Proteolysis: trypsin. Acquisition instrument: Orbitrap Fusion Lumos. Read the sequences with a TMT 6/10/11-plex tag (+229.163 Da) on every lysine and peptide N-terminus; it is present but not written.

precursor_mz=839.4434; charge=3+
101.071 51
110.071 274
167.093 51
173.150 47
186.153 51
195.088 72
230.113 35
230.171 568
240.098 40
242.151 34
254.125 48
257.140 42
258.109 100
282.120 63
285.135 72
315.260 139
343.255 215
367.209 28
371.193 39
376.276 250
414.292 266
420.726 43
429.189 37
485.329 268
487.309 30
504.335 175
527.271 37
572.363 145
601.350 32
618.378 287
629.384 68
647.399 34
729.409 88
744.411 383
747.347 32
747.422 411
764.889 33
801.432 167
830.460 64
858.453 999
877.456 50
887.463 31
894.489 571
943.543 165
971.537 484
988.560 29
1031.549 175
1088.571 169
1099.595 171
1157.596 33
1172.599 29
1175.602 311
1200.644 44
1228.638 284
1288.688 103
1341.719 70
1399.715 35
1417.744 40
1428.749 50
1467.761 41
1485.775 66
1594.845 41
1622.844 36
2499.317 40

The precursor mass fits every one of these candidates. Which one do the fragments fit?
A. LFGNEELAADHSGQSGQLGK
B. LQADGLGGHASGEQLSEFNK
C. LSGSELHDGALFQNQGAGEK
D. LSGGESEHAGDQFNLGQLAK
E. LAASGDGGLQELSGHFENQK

E fits best. b and y ion matches: 2 for A, 2 for B, 3 for C, 3 for D and 24 for E.

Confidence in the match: 99%
Fragment assignments:
| m/z | ion |
|---|---|
| 101.071 | immonium Q |
| 110.071 | immonium H |
| 167.093 | internal GH-CO |
| 195.088 | internal GH |
| 230.113 | internal AAS |
| 230.171 | whole tag |
| 240.098 | internal QE-H2O |
| 242.151 | internal LQ |
| 257.140 | internal HF-CO |
| 258.109 | internal QE |
| 282.120 | internal SGH |
| 285.135 | internal HF |
| 315.260 | a1 |
| 343.255 | b1 |
| 371.193 | internal LQE |
| 376.276 | y1 |
| 414.292 | b2 |
| 429.189 | internal SGHF |
| 485.329 | b3 |
| 487.309 | y2-NH3 |
| 504.335 | y2 |
| 572.363 | b4 |
| 601.350 | y3-NH3 |
| 618.378 | y3 |
| 629.384 | b5 |
| 729.409 | y4-H2O |
| 744.411 | b6 |
| 747.422 | y4 |
| 764.889 | y11-NH3++ |
| 801.432 | b7 |
| 830.460 | a8 |
| 858.453 | b8 |
| 877.456 | y5-NH3 |
| 894.489 | y5 |
| 943.543 | a9 |
| 971.537 | b9 |
| 1031.549 | y6 |
| 1088.571 | y7 |
| 1099.595 | b10 |
| 1157.596 | y8-H2O |
| 1175.602 | y8 |
| 1200.644 | a11 |
| 1228.638 | b11 |
| 1288.688 | y9 |
| 1341.719 | b12 |
| 1399.715 | y10-H2O |
| 1428.749 | b13 |
| 1467.761 | b14-H2O |
| 1485.775 | b14 |
| 1594.845 | a15 |
| 1622.844 | b15 |